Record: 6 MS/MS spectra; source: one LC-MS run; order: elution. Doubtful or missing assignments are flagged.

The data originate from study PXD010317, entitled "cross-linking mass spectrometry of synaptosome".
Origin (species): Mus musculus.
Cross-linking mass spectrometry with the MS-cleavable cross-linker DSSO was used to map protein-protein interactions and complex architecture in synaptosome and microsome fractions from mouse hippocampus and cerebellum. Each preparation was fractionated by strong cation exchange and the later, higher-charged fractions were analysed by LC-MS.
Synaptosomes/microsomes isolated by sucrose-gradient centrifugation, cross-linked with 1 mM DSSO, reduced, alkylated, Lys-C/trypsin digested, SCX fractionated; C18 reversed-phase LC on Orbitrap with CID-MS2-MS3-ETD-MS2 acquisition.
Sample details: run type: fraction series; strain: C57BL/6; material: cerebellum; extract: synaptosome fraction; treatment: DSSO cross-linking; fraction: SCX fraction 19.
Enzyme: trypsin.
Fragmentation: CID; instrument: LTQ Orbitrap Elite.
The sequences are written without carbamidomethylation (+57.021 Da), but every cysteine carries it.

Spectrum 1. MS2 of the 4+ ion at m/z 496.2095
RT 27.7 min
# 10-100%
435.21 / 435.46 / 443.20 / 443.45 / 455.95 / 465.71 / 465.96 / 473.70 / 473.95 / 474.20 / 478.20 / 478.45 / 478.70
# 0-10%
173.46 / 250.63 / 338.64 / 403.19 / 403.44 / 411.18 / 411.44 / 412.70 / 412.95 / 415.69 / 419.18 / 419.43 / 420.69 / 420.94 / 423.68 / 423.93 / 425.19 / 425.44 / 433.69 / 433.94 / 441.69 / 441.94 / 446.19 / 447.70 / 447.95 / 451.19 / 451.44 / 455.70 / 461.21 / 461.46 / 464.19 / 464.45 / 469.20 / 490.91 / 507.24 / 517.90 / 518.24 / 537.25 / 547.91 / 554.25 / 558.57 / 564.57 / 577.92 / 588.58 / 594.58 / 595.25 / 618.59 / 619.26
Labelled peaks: none
Interpretation: unknown

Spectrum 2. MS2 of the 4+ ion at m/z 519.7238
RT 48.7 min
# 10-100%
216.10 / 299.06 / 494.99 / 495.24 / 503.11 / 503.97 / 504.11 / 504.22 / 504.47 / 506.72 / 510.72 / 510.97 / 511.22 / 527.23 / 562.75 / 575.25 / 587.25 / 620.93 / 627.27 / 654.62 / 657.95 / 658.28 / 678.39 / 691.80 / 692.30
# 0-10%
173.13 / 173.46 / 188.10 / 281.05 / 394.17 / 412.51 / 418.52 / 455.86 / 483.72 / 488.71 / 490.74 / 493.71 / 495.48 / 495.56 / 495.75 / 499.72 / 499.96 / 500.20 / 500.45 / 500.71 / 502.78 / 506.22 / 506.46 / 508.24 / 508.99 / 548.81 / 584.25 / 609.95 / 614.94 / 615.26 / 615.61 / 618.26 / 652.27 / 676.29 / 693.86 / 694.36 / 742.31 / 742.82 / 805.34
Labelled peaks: none
Interpretation: no reliable match

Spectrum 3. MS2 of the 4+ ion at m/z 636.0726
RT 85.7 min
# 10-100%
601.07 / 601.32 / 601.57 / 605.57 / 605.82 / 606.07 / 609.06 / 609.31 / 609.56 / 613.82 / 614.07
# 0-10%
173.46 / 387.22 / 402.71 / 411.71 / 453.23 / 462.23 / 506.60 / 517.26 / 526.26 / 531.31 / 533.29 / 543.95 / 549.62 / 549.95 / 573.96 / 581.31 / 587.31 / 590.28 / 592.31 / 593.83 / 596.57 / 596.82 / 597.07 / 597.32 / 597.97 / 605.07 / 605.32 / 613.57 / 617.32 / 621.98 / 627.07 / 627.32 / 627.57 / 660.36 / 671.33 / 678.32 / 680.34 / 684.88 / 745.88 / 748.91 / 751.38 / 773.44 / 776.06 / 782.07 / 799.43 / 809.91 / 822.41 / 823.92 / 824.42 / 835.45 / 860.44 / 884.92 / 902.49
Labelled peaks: none
Interpretation: not identified

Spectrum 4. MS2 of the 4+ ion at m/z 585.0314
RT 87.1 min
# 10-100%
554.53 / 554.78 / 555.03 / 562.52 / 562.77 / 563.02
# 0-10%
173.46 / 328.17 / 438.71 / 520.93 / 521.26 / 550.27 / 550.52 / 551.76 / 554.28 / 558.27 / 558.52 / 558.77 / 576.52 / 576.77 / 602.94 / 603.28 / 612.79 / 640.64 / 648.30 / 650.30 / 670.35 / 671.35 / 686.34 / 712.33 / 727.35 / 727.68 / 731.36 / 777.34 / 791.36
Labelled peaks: none
Interpretation: no confident match

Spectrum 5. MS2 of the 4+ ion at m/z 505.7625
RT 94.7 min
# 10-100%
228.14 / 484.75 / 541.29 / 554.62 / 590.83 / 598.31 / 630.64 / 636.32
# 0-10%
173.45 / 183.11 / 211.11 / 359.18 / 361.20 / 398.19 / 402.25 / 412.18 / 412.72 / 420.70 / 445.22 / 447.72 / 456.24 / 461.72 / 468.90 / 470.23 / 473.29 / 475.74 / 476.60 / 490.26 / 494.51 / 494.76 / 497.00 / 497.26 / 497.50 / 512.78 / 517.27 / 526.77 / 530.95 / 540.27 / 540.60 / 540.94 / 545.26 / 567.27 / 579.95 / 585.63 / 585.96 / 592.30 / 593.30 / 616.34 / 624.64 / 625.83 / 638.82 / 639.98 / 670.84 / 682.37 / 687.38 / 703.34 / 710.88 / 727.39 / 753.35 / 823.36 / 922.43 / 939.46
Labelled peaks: none
Interpretation: no reliable match

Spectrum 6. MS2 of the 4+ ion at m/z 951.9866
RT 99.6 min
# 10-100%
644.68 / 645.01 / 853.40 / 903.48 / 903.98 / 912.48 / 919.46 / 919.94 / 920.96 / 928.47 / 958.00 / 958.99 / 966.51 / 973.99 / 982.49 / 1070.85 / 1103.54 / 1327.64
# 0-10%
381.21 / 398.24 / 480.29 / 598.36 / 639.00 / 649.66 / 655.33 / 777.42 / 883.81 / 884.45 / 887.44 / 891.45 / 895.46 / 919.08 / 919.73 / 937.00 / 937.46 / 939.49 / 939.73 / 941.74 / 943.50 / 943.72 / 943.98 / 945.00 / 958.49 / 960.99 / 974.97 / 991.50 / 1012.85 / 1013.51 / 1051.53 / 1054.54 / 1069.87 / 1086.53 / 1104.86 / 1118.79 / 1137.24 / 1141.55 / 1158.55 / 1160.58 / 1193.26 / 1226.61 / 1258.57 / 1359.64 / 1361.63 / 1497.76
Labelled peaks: none
Interpretation: no peptide assigned